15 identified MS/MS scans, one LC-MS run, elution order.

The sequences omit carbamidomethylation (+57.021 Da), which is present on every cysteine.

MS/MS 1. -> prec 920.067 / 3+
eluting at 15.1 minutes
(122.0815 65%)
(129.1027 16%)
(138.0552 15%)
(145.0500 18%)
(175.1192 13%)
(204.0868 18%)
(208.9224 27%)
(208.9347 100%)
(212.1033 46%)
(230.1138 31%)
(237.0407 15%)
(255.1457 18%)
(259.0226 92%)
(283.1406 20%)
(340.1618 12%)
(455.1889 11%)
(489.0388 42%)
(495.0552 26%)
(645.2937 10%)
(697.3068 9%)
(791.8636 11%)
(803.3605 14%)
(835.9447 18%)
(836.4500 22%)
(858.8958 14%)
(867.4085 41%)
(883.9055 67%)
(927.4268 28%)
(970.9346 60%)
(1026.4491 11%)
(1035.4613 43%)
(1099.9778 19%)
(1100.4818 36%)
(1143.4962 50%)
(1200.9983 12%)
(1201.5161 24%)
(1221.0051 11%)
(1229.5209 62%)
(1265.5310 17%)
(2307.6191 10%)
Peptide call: AGTAGDSEESSPSSSSSSNTAQNSSNRR
Conf.: 90%
Formula: C102H168N38O52; Explained intensity: 45%; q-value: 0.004; Order not fixed by the main ion series: A1-T3, G5-D6, P12-S13, S14-R27
Assignments: 175.1192 = y1, 212.1033 = b3-H2O, 230.1138 = b3, 283.1406 = b4-H2O, 340.1618 = b5-H2O, 455.1889 = b6-H2O, 791.8636 = y15++, 883.9055 = y17++, 927.4268 = y18++, 970.9346 = y19++, 1026.4491 = y20-H2O++, 1035.4613 = y20++, 1099.9778 = y21++, 1100.4818 = y21++ iso1, 1143.4962 = y22++, 1221.0051 = y24-NH3++, 1229.5209 = y24++

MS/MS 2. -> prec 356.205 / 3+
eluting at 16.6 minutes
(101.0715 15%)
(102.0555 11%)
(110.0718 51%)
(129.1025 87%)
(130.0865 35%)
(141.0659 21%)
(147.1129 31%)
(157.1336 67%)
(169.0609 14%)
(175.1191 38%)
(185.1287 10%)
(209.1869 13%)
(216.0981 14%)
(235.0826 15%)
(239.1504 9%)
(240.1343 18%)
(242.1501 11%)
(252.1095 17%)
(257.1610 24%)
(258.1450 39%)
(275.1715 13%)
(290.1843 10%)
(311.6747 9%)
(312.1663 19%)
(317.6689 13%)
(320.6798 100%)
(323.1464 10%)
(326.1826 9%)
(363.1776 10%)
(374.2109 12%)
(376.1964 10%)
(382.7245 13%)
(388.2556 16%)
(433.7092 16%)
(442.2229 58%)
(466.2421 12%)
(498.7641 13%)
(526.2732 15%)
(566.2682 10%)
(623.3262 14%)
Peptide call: ANHKDLLQK
Conf.: 99%
Formula: C46H79N15O14; Explained intensity: 37%; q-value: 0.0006; Order not fixed by the main ion series: A1-H3, K4-D5
Assignments: 101.0715 = Q immonium, 110.0718 = H immonium, 129.1025 = y1-H2O, 130.0865 = y1-NH3, 147.1129 = y1, 169.0609 = b2-NH3, 257.1610 = y2-H2O, 258.1450 = y2-NH3, 275.1715 = y2, 323.1464 = b3, 388.2556 = y3, 566.2682 = b5

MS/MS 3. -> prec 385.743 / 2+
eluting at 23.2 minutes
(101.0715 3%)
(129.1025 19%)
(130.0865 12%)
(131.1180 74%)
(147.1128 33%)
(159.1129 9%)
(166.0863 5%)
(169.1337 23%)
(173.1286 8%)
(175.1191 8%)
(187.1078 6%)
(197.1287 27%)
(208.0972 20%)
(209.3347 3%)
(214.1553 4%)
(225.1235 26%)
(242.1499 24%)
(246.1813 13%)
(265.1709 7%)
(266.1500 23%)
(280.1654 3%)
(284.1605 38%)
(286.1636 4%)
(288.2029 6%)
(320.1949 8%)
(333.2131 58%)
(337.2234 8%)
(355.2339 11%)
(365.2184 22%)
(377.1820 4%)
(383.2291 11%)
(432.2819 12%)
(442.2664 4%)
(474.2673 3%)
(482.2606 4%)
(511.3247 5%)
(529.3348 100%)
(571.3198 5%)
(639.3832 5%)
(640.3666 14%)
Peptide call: IQPVSVK
Conf.: 95%
Formula: C35H63N9O10; Explained intensity: 71%; Order not fixed by the main ion series: I1-Q2
Assignments: 101.0715 = Q immonium, 129.1025 = y1-H2O, 130.0865 = y1-NH3, 147.1128 = y1, 159.1129 = int VS-CO, 169.1337 = int PV-CO, 187.1078 = int VS, 197.1287 = int PV, 214.1553 = a2, 225.1235 = b2-NH3, 242.1499 = b2, 246.1813 = y2, 265.1709 = y5++, 266.1500 = int PVS-H2O, 284.1605 = int PVS, 320.1949 = y6-H2O++, 333.2131 = y3, 383.2291 = int PVSV, 432.2819 = y4, 511.3247 = y5-H2O, 529.3348 = y5, 639.3832 = y6-H2O, 640.3666 = y6-NH3

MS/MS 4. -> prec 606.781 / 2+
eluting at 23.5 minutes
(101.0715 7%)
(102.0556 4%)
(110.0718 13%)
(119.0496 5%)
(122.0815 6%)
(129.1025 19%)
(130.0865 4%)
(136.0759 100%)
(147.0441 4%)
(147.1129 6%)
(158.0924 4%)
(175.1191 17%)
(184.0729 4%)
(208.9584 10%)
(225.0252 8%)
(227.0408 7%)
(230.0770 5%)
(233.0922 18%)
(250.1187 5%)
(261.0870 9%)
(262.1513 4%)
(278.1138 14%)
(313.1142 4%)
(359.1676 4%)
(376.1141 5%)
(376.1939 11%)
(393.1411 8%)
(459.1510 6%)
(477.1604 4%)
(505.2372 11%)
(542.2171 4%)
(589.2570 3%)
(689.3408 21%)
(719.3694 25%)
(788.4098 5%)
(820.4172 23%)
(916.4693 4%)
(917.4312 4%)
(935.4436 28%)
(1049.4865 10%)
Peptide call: YNDTLTENSR
Conf.: 99%
Formula: C49H77N15O21; Explained intensity: 66%; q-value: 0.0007; Order not fixed by the main ion series: L5-T6
Assignments: 102.0556 = E immonium, 136.0759 = Y immonium, 158.0924 = y1-NH3, 175.1191 = y1, 230.0770 = int ND, 250.1187 = a2, 261.0870 = b2-NH3, 262.1513 = y2, 278.1138 = b2, 359.1676 = y3-NH3, 376.1141 = b3-NH3, 376.1939 = y3, 393.1411 = b3, 477.1604 = b4-NH3, 505.2372 = y4, 589.2570 = b5-H2O, 719.3694 = y6, 820.4172 = y7, 917.4312 = y8-H2O, 935.4436 = y8, 1049.4865 = y9

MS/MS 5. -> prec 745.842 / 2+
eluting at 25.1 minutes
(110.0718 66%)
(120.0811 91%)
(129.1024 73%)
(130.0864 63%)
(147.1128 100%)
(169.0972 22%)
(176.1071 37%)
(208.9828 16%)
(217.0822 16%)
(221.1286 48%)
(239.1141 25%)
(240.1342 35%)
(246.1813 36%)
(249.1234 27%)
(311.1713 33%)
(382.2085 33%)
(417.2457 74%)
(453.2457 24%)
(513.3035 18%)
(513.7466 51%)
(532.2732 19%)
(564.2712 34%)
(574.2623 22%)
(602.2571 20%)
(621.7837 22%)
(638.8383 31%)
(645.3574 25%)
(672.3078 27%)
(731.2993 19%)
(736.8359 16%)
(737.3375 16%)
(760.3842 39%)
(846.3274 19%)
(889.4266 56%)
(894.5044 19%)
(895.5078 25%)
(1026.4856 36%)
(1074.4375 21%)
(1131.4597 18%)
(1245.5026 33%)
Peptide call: FTDTHEDLDGNVK
Conf.: 99%
Formula: C63H95N17O25; Explained intensity: 79%; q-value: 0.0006; Order not fixed by the main ion series: none
Assignments: 110.0718 = H immonium, 120.0811 = F immonium, 129.1024 = y1-H2O, 130.0864 = y1-NH3, 147.1128 = y1, 217.0822 = int TD, 221.1286 = a2, 239.1141 = int TH, 246.1813 = y2, 249.1234 = b2, 417.2457 = y4, 513.7466 = y9++, 532.2732 = y5, 564.2712 = y10++, 574.2623 = a5, 602.2571 = b5, 621.7837 = y11++, 645.3574 = y6, 672.3078 = y12++, 731.2993 = b6, 736.8359 = precursor-H2O++, 737.3375 = precursor-H2O++ iso1, 760.3842 = y7, 846.3274 = b7, 889.4266 = y8, 1026.4856 = y9, 1074.4375 = b9, 1131.4597 = b10, 1245.5026 = b11

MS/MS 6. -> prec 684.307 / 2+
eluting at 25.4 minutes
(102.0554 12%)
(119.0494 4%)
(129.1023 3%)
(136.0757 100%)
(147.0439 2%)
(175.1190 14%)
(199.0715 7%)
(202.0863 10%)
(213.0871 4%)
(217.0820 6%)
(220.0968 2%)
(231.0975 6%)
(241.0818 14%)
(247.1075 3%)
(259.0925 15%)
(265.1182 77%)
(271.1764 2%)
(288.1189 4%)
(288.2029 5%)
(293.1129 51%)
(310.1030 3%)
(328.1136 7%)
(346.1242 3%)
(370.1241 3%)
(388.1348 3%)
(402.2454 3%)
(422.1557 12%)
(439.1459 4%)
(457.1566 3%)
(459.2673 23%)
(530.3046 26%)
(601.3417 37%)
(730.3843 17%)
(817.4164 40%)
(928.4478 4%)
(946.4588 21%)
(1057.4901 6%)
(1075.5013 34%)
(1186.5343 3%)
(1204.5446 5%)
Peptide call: YEEESEAAGNLR
Conf.: 99%
Formula: C56H86N16O24; Explained intensity: 94%; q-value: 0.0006; Order not fixed by the main ion series: none
Assignments: 102.0554 = E immonium, 136.0757 = Y immonium, 175.1190 = y1, 199.0715 = int ES-H2O, 217.0820 = int ES, 231.0975 = int EE-CO, 241.0818 = int EE-H2O, 259.0925 = int EE, 265.1182 = a2, 271.1764 = y2-NH3, 288.1189 = int SEA, 288.2029 = y2, 293.1129 = b2, 328.1136 = int EES-H2O, 346.1242 = int EES, 370.1241 = int EEE-H2O, 388.1348 = int EEE, 402.2454 = y3, 422.1557 = b3, 459.2673 = y4, 530.3046 = y5, 601.3417 = y6, 730.3843 = y7, 817.4164 = y8, 928.4478 = y9-H2O, 946.4588 = y9, 1057.4901 = y10-H2O, 1075.5013 = y10, 1186.5343 = y11-H2O, 1204.5446 = y11

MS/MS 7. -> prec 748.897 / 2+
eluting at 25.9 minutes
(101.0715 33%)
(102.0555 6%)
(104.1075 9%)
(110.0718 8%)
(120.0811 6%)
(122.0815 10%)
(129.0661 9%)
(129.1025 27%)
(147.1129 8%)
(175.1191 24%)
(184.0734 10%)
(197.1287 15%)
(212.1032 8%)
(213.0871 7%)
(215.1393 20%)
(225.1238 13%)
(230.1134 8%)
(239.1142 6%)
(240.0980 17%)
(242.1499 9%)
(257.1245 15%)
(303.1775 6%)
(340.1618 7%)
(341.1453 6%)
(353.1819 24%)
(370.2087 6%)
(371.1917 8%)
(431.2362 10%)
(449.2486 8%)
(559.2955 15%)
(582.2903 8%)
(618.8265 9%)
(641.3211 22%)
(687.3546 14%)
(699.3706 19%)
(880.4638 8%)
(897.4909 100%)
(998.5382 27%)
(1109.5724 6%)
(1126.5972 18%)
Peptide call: ELQQTPLQQQQR
Conf.: 99%
Formula: C62H105N21O22; Explained intensity: 69%; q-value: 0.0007; Order not fixed by the main ion series: E1-Q3, P6-L7
Assignments: 101.0715 = Q immonium, 102.0555 = a1, 175.1191 = y1, 212.1032 = int QT-H2O, 215.1393 = a2, 225.1238 = b2-H2O, 230.1134 = int QT, 242.1499 = int LQ, 257.1245 = int QQ, 303.1775 = y2, 353.1819 = b3-H2O, 370.2087 = int LQQ, 371.1917 = b3, 431.2362 = y3, 449.2486 = y7++, 559.2955 = y4, 582.2903 = b5-H2O, 618.8265 = y10-H2O++, 687.3546 = y5, 880.4638 = y7-NH3, 897.4909 = y7, 998.5382 = y8, 1109.5724 = y9-NH3, 1126.5972 = y9

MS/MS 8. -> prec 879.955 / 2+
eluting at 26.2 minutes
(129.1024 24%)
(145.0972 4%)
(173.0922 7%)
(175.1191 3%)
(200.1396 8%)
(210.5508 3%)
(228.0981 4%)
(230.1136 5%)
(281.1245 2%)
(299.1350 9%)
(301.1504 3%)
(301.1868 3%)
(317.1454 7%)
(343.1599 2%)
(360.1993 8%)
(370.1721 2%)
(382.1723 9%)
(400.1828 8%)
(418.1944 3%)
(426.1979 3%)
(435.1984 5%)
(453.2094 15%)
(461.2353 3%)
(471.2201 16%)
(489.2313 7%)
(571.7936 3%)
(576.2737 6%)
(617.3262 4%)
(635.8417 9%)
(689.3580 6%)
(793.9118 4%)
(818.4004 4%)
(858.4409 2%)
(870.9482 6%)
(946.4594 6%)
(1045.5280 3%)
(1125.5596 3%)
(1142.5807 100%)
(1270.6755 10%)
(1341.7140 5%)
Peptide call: TAGSTAKPVQEISEAGGR
Conf.: 99%
Formula: C72H123N23O28; Explained intensity: 77%; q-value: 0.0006; Order not fixed by the main ion series: T1-A2, A15-G17
Assignments: 145.0972 = a2, 173.0922 = b2, 175.1191 = y1, 200.1396 = int AK, 230.1136 = b3, 299.1350 = b4-H2O, 301.1868 = int TAK, 317.1454 = b4, 360.1993 = y4, 400.1828 = b5-H2O, 418.1944 = b5, 461.2353 = a6, 471.2201 = b6-H2O, 489.2313 = b6, 571.7936 = y11++, 576.2737 = y6, 617.3262 = b7, 635.8417 = b13++, 689.3580 = y7, 793.9118 = y16++, 818.4004 = y8, 870.9482 = precursor-H2O++, 946.4594 = y9, 1045.5280 = y10, 1125.5596 = y11-NH3, 1142.5807 = y11, 1270.6755 = b13, 1341.7140 = y13

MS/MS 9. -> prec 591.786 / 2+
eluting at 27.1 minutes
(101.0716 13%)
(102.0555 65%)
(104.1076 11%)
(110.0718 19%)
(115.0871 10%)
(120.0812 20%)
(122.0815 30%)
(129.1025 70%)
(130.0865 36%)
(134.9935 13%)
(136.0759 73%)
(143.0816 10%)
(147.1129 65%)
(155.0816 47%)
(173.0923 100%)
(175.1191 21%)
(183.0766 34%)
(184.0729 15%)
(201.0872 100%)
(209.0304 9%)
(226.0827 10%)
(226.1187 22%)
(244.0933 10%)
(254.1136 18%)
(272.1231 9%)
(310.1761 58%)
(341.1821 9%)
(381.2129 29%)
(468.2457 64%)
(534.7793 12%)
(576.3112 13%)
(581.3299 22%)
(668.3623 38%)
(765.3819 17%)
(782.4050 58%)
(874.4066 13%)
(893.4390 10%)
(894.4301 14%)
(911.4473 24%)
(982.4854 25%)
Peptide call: EAAENSLSAYK
Conf.: 99%
Formula: C50H79N13O20; Explained intensity: 77%; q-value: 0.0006; Order not fixed by the main ion series: E1-A2
Assignments: 102.0555 = a1, 115.0871 = int AA-CO, 129.1025 = y1-H2O, 130.0865 = y1-NH3, 136.0759 = Y immonium, 143.0816 = int AA, 147.1129 = y1, 173.0923 = a2, 183.0766 = b2-H2O, 201.0872 = b2, 226.0827 = int EN-H2O, 244.0933 = int EN, 254.1136 = b3-H2O, 272.1231 = b3, 310.1761 = y2, 381.2129 = y3, 468.2457 = y4, 581.3299 = y5, 668.3623 = y6, 765.3819 = y7-NH3, 782.4050 = y7, 893.4390 = y8-H2O, 911.4473 = y8, 982.4854 = y9

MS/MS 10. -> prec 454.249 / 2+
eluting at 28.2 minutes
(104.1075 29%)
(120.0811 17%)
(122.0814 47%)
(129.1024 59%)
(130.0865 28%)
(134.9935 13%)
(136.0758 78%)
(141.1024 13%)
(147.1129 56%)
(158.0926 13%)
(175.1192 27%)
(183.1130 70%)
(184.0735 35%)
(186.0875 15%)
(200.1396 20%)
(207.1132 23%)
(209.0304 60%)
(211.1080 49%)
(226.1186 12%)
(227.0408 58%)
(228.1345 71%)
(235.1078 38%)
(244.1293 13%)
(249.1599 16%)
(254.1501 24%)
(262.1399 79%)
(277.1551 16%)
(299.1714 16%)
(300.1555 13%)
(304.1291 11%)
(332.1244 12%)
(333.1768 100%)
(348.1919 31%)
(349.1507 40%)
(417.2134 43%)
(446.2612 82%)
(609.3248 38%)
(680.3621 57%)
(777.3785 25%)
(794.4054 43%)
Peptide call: LNAYLADK
Conf.: 99%
Formula: C41H66N10O13; Explained intensity: 68%; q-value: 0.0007; Order not fixed by the main ion series: none
Assignments: 129.1024 = y1-H2O, 130.0865 = y1-NH3, 136.0758 = Y immonium, 147.1129 = y1, 158.0926 = int NA-CO, 186.0875 = int NA, 200.1396 = a2, 207.1132 = int AY-CO, 211.1080 = b2-NH3, 228.1345 = b2, 235.1078 = int AY, 244.1293 = y2-H2O, 249.1599 = int YL-CO, 262.1399 = y2, 277.1551 = int YL, 299.1714 = b3, 300.1555 = int LAD, 333.1768 = y3, 348.1919 = int AYL, 349.1507 = int NAY, 446.2612 = y4, 609.3248 = y5, 680.3621 = y6, 777.3785 = y7-NH3, 794.4054 = y7

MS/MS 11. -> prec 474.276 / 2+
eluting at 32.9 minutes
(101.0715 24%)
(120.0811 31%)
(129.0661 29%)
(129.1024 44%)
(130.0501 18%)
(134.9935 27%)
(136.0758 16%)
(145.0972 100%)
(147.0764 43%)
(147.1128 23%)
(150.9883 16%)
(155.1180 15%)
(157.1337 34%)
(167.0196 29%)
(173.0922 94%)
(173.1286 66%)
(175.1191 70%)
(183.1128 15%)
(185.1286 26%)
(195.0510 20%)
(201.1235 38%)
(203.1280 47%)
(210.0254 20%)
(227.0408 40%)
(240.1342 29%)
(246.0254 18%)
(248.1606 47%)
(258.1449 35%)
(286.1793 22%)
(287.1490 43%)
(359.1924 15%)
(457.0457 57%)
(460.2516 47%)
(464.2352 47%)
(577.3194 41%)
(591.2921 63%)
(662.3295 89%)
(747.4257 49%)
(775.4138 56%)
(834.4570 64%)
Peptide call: LSGLLSETK
Conf.: 99%
Formula: C41H74N10O15; Explained intensity: 32%; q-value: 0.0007; Order not fixed by the main ion series: S6-E7
Assignments: 129.1024 = y1-H2O, 147.1128 = y1, 173.1286 = a2, 183.1128 = b2-H2O, 201.1235 = b2, 240.1342 = b3-H2O, 248.1606 = y2, 258.1449 = b3, 359.1924 = y3-H2O, 464.2352 = y4, 577.3194 = y5, 747.4257 = y7, 834.4570 = y8

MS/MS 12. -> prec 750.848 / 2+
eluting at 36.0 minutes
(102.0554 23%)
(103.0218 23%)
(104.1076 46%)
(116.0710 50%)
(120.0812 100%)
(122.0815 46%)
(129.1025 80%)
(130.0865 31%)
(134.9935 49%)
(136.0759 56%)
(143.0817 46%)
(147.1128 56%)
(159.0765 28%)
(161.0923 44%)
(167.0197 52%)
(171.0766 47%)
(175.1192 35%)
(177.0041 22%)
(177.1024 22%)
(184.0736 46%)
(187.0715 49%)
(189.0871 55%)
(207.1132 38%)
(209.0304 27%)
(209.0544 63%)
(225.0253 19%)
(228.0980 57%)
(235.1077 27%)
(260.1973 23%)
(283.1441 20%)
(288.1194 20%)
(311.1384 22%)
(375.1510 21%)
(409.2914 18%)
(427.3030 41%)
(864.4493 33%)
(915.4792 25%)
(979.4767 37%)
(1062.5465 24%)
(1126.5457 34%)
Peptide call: STGEFDTNM(ox)ELIK
Conf.: 99%
Formula: C63H101N15O25S; Explained intensity: 46%; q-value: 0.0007; Order not fixed by the main ion series: S1-T2, G3-E4, T7-L11
Assignments: 102.0554 = E immonium, 120.0812 = F immonium, 129.1025 = y1-H2O, 130.0865 = y1-NH3, 147.1128 = y1, 161.0923 = a2, 171.0766 = b2-H2O, 189.0871 = b2, 228.0980 = b3-H2O, 260.1973 = y2, 288.1194 = int TGE, 375.1510 = b4, 864.4493 = y7, 915.4792 = y8-CH4SO, 979.4767 = y8, 1062.5465 = y9-CH4SO, 1126.5457 = y9

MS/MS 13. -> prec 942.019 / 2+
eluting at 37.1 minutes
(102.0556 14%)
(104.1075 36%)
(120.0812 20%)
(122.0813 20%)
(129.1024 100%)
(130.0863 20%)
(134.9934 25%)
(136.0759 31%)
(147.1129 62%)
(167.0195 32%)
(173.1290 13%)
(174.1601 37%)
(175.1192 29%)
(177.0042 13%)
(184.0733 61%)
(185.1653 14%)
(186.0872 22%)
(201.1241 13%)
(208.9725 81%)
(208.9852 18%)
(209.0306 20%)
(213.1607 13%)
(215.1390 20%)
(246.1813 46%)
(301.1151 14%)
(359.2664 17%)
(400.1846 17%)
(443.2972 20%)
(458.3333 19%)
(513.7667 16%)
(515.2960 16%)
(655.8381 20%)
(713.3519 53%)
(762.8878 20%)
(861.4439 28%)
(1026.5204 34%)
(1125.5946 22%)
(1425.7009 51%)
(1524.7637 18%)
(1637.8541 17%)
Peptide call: SGLTRPEEGVVNADVIVK
Conf.: 90%
Formula: C81H139N23O28; Explained intensity: 50%; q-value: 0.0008; Order not fixed by the main ion series: S1-R5, P6-V10, N12-A13
Assignments: 102.0556 = E immonium, 129.1024 = y1-H2O, 130.0863 = y1-NH3, 147.1129 = y1, 246.1813 = y2, 301.1151 = int NAD, 359.2664 = y3, 400.1846 = int VNAD, 458.3333 = y4, 513.7667 = b10++, 515.2960 = b5, 655.8381 = b13++, 713.3519 = b14++, 762.8878 = b15++, 1026.5204 = b10, 1125.5946 = b11, 1425.7009 = b14, 1524.7637 = b15, 1637.8541 = b16

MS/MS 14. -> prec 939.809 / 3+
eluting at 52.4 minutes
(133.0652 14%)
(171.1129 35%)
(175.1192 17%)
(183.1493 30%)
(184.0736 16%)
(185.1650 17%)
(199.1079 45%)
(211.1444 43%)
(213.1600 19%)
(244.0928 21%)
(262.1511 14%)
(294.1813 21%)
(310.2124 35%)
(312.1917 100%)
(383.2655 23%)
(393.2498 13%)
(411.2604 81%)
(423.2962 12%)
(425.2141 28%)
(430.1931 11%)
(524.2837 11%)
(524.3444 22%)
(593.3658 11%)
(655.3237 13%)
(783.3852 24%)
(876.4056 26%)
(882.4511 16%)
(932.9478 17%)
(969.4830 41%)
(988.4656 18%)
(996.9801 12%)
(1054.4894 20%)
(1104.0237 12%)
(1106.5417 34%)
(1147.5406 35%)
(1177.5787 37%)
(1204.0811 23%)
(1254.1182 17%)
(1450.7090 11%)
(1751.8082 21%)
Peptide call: TPIVLSVDQIGEDSSVAHSVQMVYSR
Conf.: 99%
Formula: C121H197N33O42S; Explained intensity: 95%; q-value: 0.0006; Order not fixed by the main ion series: T1-P2, G11-D13, S14-V16
Assignments: 171.1129 = a2, 175.1192 = y1, 183.1493 = int PI-CO, 185.1650 = int IV-CO, 199.1079 = b2, 211.1444 = int PI, 213.1600 = int IV, 244.0928 = int DQ, 262.1511 = y2, 294.1813 = b3-H2O, 310.2124 = int PIV, 312.1917 = b3, 383.2655 = a4, 393.2498 = b4-H2O, 411.2604 = b4, 423.2962 = int PIVL, 425.2141 = y3, 430.1931 = int SVDQ, 524.2837 = y4, 524.3444 = b5, 593.3658 = b6-H2O, 655.3237 = y5, 783.3852 = y6, 876.4056 = y16++, 882.4511 = y7, 932.9478 = y17++, 969.4830 = y8, 988.4656 = y18-NH3++, 996.9801 = y18++, 1054.4894 = y19++, 1104.0237 = y20++, 1106.5417 = y9, 1147.5406 = y21++, 1177.5787 = y10, 1204.0811 = y22++, 1450.7090 = y13, 1751.8082 = y16

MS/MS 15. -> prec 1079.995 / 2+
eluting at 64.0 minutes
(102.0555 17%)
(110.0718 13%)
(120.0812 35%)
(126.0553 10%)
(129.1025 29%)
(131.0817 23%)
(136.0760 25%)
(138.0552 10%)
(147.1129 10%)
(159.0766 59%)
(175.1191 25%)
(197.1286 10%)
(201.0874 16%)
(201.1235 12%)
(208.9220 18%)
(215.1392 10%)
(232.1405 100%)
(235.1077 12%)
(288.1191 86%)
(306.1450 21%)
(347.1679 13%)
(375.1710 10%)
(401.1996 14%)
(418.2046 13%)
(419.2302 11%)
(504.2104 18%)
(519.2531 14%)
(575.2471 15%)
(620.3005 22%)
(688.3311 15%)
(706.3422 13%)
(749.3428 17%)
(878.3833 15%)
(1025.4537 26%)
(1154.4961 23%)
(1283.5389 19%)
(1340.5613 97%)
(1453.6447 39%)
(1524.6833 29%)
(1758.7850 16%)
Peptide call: SAEISFALGEEFEETTADGR
Conf.: 99%
Formula: C92H139N23O37; Explained intensity: 82%; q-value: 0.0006; Order not fixed by the main ion series: S1-A2, S5-F6
Assignments: 102.0555 = E immonium, 120.0812 = F immonium, 131.0817 = a2, 159.0766 = b2, 175.1191 = y1, 201.0874 = int AE, 201.1235 = int IS, 232.1405 = y2, 235.1077 = int SF, 288.1191 = b3, 306.1450 = int SFA, 347.1679 = y3, 401.1996 = b4, 418.2046 = y4, 419.2302 = int ISFA, 519.2531 = y5, 620.3005 = y6, 688.3311 = b7-H2O, 706.3422 = b7, 749.3428 = y7, 878.3833 = y8, 1025.4537 = y9, 1154.4961 = y10, 1283.5389 = y11, 1340.5613 = y12, 1453.6447 = y13, 1524.6833 = y14, 1758.7850 = y16

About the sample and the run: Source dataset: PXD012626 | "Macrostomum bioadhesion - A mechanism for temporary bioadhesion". Origin (species): Macrostomum lignano. Recorded for this sample: strain: DV1. Enzyme used for proteolysis: trypsin. Spectra were acquired by HCD fragmentation; the instrument was Q Exactive.